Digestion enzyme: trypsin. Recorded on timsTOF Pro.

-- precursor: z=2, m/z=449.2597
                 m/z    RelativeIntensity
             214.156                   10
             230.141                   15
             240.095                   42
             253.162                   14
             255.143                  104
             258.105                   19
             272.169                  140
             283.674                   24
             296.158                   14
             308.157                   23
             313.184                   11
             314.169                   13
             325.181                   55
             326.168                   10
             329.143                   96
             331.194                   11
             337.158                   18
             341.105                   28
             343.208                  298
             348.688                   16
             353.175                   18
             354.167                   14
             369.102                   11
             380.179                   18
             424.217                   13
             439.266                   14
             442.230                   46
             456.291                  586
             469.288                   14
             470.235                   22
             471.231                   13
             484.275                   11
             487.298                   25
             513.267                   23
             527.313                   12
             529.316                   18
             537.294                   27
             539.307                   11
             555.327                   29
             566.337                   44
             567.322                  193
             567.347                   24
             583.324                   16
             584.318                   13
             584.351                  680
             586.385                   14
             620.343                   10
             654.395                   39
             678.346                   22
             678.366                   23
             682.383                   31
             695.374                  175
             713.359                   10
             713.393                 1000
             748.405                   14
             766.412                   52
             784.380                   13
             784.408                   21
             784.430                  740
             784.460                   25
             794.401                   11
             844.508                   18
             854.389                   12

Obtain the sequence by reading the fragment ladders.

Charge 2+ and m/z 449.2597 put the neutral mass of the precursor at 896.505 Da.

Here is the y series, read from the C-terminus and starting from water plus a proton (19.018):
y2 272.169: +253.151 = perhaps P + R (order unknown)
y3 343.208: +71.039 = A
y4 456.291: +113.083 = L/I
y5 584.351: +128.060 = Q
y6 713.393: +129.042 = E
y7 784.430: +71.037 = A
Step from the final y ion to the whole peptide (MH+): 113.08 = L/I

b ladder (N-terminus first), start = proton (1.007):
b ion 314.169: +313.162 = a gap (residues unknown)
b ion 442.230: +128.061 = Q

Result: LAEQLA[gap 253.151], incomplete where a mass is shown. Any L could be I.

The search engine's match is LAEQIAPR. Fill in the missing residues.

PR accounts for the 253.151 gap (calc. 253.154).
The peptide's calculated mass is 896.508 Da.

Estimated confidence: almost certain, 99%
Fragment assignments: 272.17 -> y2 | 343.21 -> y3 | 456.29 -> y4 | 584.35 -> y5 | 713.39 -> y6 | 784.43 -> y7 | 314.17 -> b3 | 442.23 -> b4 | 255.14 -> y2-NH3 | 439.27 -> y4-NH3 | 567.32 -> y5-NH3 | 348.69 -> y6-NH3(2+) | 766.41 -> y7-H2O | 296.16 -> b3-H2O | 424.22 -> b4-H2O | 313.18 -> QIA internal | 329.14 -> AEQ internal